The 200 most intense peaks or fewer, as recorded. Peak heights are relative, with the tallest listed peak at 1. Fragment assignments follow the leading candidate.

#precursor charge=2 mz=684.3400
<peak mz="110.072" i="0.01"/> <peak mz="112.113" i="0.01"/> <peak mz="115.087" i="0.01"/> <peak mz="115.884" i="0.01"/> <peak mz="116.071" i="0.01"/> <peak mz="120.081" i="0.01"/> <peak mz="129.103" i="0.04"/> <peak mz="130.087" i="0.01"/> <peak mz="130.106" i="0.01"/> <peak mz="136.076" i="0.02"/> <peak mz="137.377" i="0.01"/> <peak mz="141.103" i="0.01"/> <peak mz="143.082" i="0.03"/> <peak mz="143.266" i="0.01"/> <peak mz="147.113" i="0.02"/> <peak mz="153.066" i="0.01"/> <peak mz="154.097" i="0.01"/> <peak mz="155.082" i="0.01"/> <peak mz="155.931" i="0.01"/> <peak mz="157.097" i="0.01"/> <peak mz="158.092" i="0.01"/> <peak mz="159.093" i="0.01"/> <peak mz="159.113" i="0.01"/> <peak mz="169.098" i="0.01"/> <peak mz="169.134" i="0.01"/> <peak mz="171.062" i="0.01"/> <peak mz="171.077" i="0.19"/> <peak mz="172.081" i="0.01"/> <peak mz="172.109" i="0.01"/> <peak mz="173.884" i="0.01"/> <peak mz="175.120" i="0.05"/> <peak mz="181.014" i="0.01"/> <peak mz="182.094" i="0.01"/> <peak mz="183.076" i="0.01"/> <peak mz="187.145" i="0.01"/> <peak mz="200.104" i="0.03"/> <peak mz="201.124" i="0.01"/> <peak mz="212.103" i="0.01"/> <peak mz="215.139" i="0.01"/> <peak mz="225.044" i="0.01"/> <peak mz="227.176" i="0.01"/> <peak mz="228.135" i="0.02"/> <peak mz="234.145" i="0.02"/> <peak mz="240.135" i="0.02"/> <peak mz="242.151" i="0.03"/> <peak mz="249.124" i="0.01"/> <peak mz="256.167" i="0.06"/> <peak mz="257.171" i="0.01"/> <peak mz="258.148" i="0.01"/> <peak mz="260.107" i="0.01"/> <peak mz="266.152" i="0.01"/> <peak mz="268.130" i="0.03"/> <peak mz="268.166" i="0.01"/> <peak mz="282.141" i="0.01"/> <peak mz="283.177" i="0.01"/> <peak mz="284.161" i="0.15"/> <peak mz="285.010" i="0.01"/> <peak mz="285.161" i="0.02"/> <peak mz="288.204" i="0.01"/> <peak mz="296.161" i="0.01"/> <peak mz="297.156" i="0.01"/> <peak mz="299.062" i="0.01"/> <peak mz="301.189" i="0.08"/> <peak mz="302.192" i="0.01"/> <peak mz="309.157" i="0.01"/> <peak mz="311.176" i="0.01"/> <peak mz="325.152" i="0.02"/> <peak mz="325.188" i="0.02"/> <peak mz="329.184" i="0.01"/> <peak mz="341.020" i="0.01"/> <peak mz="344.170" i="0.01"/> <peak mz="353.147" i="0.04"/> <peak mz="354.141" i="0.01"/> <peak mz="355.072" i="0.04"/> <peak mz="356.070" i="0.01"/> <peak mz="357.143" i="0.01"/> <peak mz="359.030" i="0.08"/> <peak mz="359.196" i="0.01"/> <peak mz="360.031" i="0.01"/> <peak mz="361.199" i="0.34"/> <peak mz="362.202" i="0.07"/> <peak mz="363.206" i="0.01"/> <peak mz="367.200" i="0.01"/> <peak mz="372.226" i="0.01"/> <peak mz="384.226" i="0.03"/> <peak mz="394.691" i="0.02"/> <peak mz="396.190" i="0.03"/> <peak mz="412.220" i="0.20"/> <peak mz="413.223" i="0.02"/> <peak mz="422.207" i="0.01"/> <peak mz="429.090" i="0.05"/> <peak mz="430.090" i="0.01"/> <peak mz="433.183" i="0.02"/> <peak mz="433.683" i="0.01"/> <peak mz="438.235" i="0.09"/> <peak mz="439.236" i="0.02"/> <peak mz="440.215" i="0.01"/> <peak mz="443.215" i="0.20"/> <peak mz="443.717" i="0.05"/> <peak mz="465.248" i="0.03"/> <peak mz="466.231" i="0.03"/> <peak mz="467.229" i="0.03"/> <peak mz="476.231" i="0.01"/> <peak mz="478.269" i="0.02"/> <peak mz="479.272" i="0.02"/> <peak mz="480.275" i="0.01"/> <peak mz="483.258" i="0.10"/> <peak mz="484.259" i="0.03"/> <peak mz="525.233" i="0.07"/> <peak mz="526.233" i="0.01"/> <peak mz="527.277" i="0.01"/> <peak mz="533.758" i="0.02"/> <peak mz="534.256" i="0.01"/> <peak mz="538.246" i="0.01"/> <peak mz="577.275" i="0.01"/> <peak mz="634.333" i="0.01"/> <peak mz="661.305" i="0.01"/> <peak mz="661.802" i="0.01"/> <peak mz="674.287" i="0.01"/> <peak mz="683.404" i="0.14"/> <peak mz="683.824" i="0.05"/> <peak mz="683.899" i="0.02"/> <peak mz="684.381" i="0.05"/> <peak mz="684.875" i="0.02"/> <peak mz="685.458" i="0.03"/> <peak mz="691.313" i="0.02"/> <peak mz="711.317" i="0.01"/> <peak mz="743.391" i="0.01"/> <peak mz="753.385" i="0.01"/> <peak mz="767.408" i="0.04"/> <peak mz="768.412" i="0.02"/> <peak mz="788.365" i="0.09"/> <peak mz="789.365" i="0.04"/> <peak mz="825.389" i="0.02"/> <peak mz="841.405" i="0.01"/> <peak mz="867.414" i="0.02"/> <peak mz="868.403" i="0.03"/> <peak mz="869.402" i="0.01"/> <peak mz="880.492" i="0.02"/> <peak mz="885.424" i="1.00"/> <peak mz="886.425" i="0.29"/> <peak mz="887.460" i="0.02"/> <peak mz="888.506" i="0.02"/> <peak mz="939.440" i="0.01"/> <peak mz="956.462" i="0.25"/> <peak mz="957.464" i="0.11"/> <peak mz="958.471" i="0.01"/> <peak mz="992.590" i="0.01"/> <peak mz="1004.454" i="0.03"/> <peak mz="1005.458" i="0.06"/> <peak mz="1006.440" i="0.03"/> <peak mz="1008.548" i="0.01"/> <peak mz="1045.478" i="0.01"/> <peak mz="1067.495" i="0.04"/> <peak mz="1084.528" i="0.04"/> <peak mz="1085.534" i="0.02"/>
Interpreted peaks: 175.120 is y1; 361.199 is y2; 476.231 is y3; 577.275 is y4; 691.313 is y5; 788.365 is y6; 394.691 is y6++; 885.424 is y7; 443.215 is y7++; 956.462 is y8; 1084.528 is y9; 284.161 is b2; 412.220 is b3; 483.258 is b4; 158.092 is y1-NH3; 344.170 is y2-NH3; 674.287 is y5-NH3; 867.414 is y7-H2O; 868.403 is y7-NH3; 939.440 is y8-NH3; 1067.495 is y9-NH3; 533.758 is y9-H2O++; 266.152 is b2-H2O; 465.248 is b4-H2O; 466.231 is b4-NH3; 256.167 is a2; 384.226 is a3; 141.103 is AP-CO internal; 169.098 is AP internal; 172.109 is QA-CO internal; 200.104 is QA internal; 212.103 is PN internal; 297.156 is QAP internal; 309.157 is PPN internal; 525.233 is PPNTD internal; 159.093 is immonium W; 257.171 is a2 isotope; 362.202 is y2 isotope; 363.206 is y2 2nd isotope; 413.223 is b3 isotope; 443.717 is y7++ isotope; 484.259 is b4 isotope; 526.233 is PPNTD internal isotope; 534.256 is y9-H2O++ isotope; 789.365 is y6 isotope; 869.402 is y7-NH3 isotope; 886.425 is y7 isotope; 957.464 is y8 isotope; 958.471 is y8 2nd isotope; 1085.534 is y9 isotope
Likeliest peptide: (ac)-LQQAPPNTDWR
P(correct): 0.50
Next best: (ac)-IQQAPPNTDWR (prob. 0.50)

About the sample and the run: Organism: Homo sapiens. Fragmented by HCD.